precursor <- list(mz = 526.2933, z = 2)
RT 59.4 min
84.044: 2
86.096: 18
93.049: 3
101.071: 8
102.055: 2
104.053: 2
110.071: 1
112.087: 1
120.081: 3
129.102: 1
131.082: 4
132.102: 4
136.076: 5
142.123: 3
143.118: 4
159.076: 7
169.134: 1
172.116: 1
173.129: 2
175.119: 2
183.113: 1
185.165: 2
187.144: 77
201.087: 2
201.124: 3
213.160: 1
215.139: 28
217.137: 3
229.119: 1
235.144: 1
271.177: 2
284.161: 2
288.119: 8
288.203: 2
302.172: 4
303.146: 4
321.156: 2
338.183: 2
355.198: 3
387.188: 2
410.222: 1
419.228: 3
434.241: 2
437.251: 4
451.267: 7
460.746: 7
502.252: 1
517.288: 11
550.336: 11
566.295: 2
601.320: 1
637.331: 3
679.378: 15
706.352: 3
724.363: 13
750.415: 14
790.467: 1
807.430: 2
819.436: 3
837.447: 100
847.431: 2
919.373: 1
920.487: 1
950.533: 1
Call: TLSAEVYRI (confidence 0.99)
Molecular formula: C47H78N12O15; Calculated monoisotopic mass: 1050.5710 Da; Precursor mass error: +1.0 ppm; Matched intensity: 83%; Bonds covered: 8 of 8; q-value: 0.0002; Protein's organism: Homo sapiens; Order taken from the database: none
Peak labels:
84.044 → immonium E-18
86.096 → immonium L/I
102.055 → immonium E
112.087 → immonium R-17
131.082 → int SA-28
132.102 → y(1)
136.076 → immonium Y
159.076 → int SA
173.129 → int LS-28
183.113 → int LS-18
187.144 → a(2)
201.087 → int AE
201.124 → int LS
215.139 → b(2)
229.119 → int EV
271.177 → y(2)-17
284.161 → b(3)-18
288.119 → int SAE
288.203 → y(2)
302.172 → b(3)
355.198 → b(4)-18
387.188 → int SAEV
410.222 → y(7)-18(2+)
419.228 → y(7)(2+)
434.241 → y(3)-17
451.267 → y(3)
460.746 → b(8)(2+)
502.252 → b(5)
517.288 → parent-18(2+)
550.336 → y(4)
601.320 → b(6)
679.378 → y(5)
750.415 → y(6)
819.436 → y(7)-18
837.447 → y(7)
920.487 → b(8)
950.533 → y(8)

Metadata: Source organism: Homo sapiens. The sample: run type: fraction series; strain: SK-N-MC expressing HLA-A*02:01; material: cells; health: Ewing sarcoma; treatment: interferon gamma; dose: 100 IU/mL; time: 24 h; extract: HLA class I peptides (bb7.2 immunoprecipitation); fraction: 1. Digestion enzyme: none used. Run on Orbitrap Fusion, fragmented with HCD.